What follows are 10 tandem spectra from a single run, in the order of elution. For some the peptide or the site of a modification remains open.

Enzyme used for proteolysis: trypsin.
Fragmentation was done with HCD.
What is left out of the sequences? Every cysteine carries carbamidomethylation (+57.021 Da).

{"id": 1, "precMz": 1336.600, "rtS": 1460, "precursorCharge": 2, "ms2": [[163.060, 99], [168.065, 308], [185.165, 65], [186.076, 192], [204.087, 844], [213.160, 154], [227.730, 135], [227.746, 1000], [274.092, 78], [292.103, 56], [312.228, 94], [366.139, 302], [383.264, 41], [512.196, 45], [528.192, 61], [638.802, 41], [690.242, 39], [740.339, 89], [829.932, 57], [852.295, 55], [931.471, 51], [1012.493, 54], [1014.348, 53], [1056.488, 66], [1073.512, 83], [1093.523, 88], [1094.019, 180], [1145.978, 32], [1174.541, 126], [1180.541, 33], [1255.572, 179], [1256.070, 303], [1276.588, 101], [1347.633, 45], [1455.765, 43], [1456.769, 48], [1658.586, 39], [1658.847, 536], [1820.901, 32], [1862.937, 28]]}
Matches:
#1 VLVAPPSEEANTTK, glycosylated (about 1216 Da of glycan, composition uncertain), probability 90%
Precursor neutral mass: 2671.185 Da
Interpreted peaks: 1073.51: y10, 213.16: b2, 312.23: b3, 383.26: b4, 1056.49: y10-NH3, 185.17: a2, 168.07: oxonium HexNAc-2H2O, 186.08: oxonium HexNAc-H2O, 204.09: oxonium HexNAc, 366.14: oxonium HexHexNAc, 528.19: oxonium Hex2HexNAc, 829.93: Y1++, 931.47: Y2++, 1012.49: Y3++, 1093.52: Y4++, 1174.54: Y5++, 1455.77: Y0, 1658.85: Y1, 1094.02: Y4++ isotope, 1456.77: Y0 isotope

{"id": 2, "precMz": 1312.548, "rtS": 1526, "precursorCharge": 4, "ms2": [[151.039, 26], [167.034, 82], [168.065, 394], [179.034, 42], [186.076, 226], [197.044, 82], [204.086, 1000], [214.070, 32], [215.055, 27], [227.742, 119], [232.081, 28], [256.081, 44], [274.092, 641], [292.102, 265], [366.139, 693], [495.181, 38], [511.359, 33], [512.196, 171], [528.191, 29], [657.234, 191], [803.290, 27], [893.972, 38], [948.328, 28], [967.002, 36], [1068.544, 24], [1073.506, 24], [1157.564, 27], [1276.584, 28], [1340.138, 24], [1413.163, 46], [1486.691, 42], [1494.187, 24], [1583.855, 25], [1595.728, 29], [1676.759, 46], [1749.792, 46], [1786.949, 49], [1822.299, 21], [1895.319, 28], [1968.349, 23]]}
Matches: unassigned
Precursor neutral mass: 5246.163 Da

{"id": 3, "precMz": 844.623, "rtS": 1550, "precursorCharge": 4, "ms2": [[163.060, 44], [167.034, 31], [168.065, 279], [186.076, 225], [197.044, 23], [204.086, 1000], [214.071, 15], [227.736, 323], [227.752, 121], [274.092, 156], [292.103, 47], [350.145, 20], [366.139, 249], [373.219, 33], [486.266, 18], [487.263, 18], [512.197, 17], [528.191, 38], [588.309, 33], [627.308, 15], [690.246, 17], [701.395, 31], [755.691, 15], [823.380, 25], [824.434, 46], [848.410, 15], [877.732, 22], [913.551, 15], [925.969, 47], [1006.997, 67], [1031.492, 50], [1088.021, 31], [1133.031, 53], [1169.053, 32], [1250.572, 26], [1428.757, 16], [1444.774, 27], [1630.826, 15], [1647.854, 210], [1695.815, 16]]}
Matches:
#1 ANSTGTLVITNPTR carrying about 1931 Da of N-glycan of unsettled composition, probability 90%
Precursor neutral mass: 3374.463 Da
Interpreted peaks: 373.22: y3, 487.26: y4, 588.31: y5, 701.40: y6, 913.55: y8, 627.31: b7-H2O, 168.07: oxonium HexNAc-2H2O, 186.08: oxonium HexNAc-H2O, 204.09: oxonium HexNAc, 366.14: oxonium HexHexNAc, 512.20: oxonium HexHexNAcFuc, 528.19: oxonium Hex2HexNAc, 824.43: Y1++, 925.97: Y2++, 1007.00: Y3++, 1088.02: Y4++, 1169.05: Y5++, 1444.77: Y0, 1647.85: Y1

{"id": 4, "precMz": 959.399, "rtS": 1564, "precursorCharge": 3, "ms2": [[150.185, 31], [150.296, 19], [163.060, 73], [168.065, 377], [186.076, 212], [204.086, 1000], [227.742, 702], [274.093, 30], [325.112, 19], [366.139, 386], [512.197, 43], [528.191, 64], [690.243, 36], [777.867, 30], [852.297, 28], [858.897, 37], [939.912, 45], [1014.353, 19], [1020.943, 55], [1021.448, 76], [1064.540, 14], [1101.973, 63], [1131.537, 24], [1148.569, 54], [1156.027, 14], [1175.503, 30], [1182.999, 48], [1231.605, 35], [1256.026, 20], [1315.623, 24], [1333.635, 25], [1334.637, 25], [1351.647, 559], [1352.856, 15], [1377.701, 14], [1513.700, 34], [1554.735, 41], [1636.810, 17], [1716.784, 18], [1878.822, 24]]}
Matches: none found
Precursor neutral mass: 2875.175 Da

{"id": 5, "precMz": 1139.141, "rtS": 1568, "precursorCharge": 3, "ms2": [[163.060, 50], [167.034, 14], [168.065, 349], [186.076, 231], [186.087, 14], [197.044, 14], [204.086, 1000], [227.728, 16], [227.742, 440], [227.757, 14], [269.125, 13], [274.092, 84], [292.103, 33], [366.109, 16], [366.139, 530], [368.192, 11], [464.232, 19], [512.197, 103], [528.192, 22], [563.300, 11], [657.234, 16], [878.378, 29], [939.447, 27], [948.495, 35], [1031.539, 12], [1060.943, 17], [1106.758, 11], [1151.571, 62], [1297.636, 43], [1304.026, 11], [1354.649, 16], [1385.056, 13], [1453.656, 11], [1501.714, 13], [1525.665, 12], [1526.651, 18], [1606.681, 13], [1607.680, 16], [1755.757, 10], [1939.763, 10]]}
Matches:
#1 N(HexNAc6Hex5Fuc1NeuAc1)ATVVWMK via the M+1 peak, probability 90%
Cleavages seen: 3 of 7; Precursor neutral mass: 3414.401 Da (M+1 peak); Order not shown by the fragments: N1-A2, T3-V4, W6-K8
Interpreted peaks: 464.23: y3, 563.30: y4, 186.09: b2, 269.13: b3-H2O, 368.19: b4-H2O, 168.07: oxonium HexNAc-2H2O, 186.08: oxonium HexNAc-H2O, 204.09: oxonium HexNAc, 274.09: oxonium NeuAc-H2O, 292.10: oxonium NeuAc, 366.14: oxonium HexHexNAc, 512.20: oxonium HexHexNAcFuc, 528.19: oxonium Hex2HexNAc, 657.23: oxonium HexHexNAcNeuAc, 948.50: Y0, 1151.57: Y1, 1297.64: Y1+Fuc, 1354.65: Y2

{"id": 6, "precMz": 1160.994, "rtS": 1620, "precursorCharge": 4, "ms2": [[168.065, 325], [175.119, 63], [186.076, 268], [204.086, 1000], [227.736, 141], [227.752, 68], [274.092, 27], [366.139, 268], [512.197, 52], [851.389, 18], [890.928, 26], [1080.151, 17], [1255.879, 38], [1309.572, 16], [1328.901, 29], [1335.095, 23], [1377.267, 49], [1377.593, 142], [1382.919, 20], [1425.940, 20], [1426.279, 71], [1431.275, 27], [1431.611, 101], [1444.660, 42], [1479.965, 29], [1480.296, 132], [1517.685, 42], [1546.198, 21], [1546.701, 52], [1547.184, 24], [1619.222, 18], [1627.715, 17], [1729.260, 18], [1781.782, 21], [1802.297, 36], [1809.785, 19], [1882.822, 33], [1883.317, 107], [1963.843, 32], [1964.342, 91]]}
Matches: no peptide assigned
Precursor neutral mass: 4639.947 Da

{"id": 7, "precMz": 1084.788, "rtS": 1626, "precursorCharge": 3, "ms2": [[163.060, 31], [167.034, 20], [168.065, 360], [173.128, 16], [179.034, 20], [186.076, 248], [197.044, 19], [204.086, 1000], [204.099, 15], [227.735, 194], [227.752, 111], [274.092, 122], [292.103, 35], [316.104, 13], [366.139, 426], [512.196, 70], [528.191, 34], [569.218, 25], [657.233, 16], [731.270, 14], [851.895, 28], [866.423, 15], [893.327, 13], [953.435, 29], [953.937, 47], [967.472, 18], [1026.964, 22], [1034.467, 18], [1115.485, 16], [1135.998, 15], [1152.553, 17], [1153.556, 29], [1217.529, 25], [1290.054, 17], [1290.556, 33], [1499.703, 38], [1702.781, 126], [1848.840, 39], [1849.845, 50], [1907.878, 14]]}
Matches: no confident match
Precursor neutral mass: 3251.342 Da

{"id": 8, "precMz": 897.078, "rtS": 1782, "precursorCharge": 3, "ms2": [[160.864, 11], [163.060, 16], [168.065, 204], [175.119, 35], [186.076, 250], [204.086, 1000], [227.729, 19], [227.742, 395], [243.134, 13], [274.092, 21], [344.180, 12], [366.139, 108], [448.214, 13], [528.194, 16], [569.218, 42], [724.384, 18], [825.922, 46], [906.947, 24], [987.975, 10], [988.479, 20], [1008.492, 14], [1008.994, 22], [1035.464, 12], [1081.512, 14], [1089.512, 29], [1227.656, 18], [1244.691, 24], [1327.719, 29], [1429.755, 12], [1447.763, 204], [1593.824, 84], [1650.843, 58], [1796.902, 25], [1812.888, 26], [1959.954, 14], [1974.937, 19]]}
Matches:
#1 IETILLN(HexNAc4Hex3Fuc1)GTDR, probability 90%
Cleavages seen: 4 of 10; Precursor neutral mass: 2688.212 Da; Order not shown by the fragments: I1-E2, I4-N7, G8-D10
Interpreted peaks: 175.12: y1, 448.21: y4, 243.13: b2, 344.18: b3, 168.07: oxonium HexNAc-2H2O, 186.08: oxonium HexNAc-H2O, 204.09: oxonium HexNAc, 366.14: oxonium HexHexNAc, 528.19: oxonium Hex2HexNAc, 724.38: Y1++, 825.92: Y2++, 906.95: Y3++, 987.98: Y4++, 1244.69: Y0, 1447.76: Y1, 1593.82: Y1+Fuc, 1650.84: Y2, 1796.90: Y2+Fuc, 1812.89: Y3, 1974.94: Y4, 988.48: Y4++ isotope

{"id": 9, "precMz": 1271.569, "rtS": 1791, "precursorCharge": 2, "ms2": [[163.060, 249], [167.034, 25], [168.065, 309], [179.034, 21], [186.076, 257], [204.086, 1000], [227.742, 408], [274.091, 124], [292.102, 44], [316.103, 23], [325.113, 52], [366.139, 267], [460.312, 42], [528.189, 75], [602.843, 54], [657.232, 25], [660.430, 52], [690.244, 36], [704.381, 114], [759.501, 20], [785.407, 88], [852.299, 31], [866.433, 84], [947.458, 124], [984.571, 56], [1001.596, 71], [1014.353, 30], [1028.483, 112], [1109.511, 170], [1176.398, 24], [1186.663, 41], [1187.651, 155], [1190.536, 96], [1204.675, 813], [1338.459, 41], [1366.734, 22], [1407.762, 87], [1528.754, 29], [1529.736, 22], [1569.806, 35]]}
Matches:
#1 QNVSLSILK, glycosylated (about 1541 Da of glycan, composition uncertain), probability 90%
Precursor neutral mass: 2541.123 Da
Interpreted peaks: 460.31: y4, 660.43: y6, 759.50: y7, 168.07: oxonium HexNAc-2H2O, 186.08: oxonium HexNAc-H2O, 204.09: oxonium HexNAc, 366.14: oxonium HexHexNAc, 528.19: oxonium Hex2HexNAc, 602.84: Y1++, 704.38: Y2++, 785.41: Y3++, 866.43: Y4++, 947.46: Y5++, 1001.60: Y0, 1204.68: Y1, 1407.76: Y2, 1569.81: Y3

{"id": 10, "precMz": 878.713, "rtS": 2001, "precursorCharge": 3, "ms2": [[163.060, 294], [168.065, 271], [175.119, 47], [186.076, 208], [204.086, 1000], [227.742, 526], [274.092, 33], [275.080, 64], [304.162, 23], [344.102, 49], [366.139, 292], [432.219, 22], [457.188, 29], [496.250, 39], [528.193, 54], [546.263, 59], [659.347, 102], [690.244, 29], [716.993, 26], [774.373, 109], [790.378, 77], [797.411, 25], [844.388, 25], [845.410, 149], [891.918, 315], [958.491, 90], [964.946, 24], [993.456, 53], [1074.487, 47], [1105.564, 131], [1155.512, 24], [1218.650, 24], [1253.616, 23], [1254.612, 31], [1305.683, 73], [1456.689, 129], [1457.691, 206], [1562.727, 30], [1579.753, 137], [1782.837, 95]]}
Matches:
#1 NCSIFLADINQER, glycosylated (about 1054 Da of glycan, composition uncertain), probability 90%
Precursor neutral mass: 2633.117 Da
Interpreted peaks: 175.12: y1, 304.16: y2, 432.22: y3, 546.26: y4, 659.35: y5, 774.37: y6, 845.41: y7, 958.49: y8, 1105.56: y9, 1218.65: y10, 1305.68: y11, 275.08: b2, 344.10: b3-H2O, 457.19: b4-H2O, 168.07: oxonium HexNAc-2H2O, 186.08: oxonium HexNAc-H2O, 204.09: oxonium HexNAc, 366.14: oxonium HexHexNAc, 528.19: oxonium Hex2HexNAc, 790.38: Y0++, 891.92: Y1++, 993.46: Y2++, 1074.49: Y3++, 1155.51: Y4++, 1579.75: Y0, 1782.84: Y1